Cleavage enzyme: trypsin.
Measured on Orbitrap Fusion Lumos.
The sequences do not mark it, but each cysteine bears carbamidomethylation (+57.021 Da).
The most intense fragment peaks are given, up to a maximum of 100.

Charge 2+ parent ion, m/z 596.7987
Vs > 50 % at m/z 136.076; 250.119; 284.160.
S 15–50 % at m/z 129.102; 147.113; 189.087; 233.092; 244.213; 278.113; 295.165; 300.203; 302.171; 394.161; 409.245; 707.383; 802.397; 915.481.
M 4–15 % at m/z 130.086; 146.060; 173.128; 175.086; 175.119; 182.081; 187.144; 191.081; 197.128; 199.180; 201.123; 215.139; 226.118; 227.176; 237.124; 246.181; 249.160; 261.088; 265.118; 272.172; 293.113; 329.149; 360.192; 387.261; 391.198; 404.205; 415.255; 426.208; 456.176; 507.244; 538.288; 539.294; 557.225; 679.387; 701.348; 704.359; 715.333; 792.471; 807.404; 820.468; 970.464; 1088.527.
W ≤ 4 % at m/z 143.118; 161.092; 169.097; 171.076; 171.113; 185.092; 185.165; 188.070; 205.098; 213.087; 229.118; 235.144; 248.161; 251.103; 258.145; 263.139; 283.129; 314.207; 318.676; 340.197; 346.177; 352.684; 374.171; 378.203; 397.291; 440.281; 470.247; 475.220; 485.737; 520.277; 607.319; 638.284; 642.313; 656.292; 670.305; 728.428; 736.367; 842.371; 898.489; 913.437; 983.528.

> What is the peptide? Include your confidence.
NYITYEYVK (confidence 99%)

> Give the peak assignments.
147.113 y1, 246.181 y2, 409.245 y3, 538.288 y4, 701.348 y5, 802.397 y6, 915.481 y7, 278.113 b2, 391.198 b3, 129.102 y1-18, 130.086 y1-17, 520.277 y4-18, 261.088 b2-17, 374.171 b3-17, 475.220 b4-17, 638.284 b5-17, 250.119 a2, 360.192 int. YIT-18, 378.203 int. YIT, 394.161 int. TYE, 456.176 int. YEY, 507.244 int. ITYE, 557.225 int. TYEY, 136.076 imm(Y)

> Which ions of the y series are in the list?
y1, y2, y3, y4, y5, y6 and y7.

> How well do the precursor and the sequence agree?
From the calculated m/z, 596.7979, an error of +1.4 ppm follows.

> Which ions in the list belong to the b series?
b2 and b3.